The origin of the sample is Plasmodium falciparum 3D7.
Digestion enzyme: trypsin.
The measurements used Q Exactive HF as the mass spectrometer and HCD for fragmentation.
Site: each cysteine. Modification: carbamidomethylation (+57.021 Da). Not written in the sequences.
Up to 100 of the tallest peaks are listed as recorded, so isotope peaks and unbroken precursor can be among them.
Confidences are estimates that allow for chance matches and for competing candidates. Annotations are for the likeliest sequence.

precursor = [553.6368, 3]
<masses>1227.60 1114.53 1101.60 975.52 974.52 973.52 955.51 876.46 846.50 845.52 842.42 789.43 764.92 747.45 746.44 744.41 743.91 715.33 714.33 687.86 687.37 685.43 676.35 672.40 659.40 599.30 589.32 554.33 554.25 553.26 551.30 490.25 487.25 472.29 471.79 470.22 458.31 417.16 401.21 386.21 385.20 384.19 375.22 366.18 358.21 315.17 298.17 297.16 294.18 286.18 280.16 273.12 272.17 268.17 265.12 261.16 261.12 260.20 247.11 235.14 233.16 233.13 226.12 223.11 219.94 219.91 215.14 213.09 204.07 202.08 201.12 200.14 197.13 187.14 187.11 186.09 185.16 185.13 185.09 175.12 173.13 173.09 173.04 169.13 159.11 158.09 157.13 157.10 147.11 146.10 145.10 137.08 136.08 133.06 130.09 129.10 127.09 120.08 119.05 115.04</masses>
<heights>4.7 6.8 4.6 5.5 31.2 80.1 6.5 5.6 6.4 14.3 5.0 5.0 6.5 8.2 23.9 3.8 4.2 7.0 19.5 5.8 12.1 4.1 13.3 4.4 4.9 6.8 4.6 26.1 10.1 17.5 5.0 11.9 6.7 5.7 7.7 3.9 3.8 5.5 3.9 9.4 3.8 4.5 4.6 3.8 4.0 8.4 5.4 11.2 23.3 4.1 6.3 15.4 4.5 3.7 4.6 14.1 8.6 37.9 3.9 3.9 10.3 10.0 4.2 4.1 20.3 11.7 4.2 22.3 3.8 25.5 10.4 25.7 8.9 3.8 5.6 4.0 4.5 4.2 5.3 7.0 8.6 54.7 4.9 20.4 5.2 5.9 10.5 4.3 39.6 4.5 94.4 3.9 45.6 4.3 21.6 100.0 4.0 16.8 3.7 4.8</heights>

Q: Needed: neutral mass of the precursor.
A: 1657.889 Da, which is the difference m/z − 1.00728 multiplied by 3.

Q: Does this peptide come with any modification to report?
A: No, none to report.

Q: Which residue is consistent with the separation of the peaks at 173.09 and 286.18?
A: Observed difference: 113.09. Matching residue: leucine or isoleucine (L/I). Residue mass: 113.08.

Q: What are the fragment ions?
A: 147.11 y1, 260.20 y2, 375.22 y3, 490.25 y4, 589.32 y5, 676.35 y6, 789.43 y7, 876.46 y8, 973.52 y9, 1101.60 y10, 551.30 y10 2+, 687.37 y13 2+, 743.91 y14 2+, 173.09 b2, 286.18 b3, 487.25 b5, 129.10 y1-H2O, 130.09 y1-NH3, 955.51 y9-H2O, 268.17 b3-H2O, 470.22 b5-NH3, 145.10 a2, 273.12 int SNA, 280.16 int PSL-H2O, 297.16 int ISN-H2O, 298.17 int PSL, 315.17 int ISN, 386.21 int AISN, 401.21 int SNAK, 417.16 int SVDD, 599.30 int PSLSVD, 146.10 a2 iso1, 687.86 y13 2+ iso1, 744.41 y14 2+ iso1, 974.52 y9 iso1

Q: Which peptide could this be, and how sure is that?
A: TAISNAKPSLSVDDIK
Reliability: confident, 99%

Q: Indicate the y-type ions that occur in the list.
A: y1, y2, y3, y4, y5, y6, y7, y8, y9, y10, y13 and y14.

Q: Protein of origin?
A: Vacuolar protein sorting-associated protein 4 (PF3D7_1457500, Q8IKQ5), residues 390 to 405.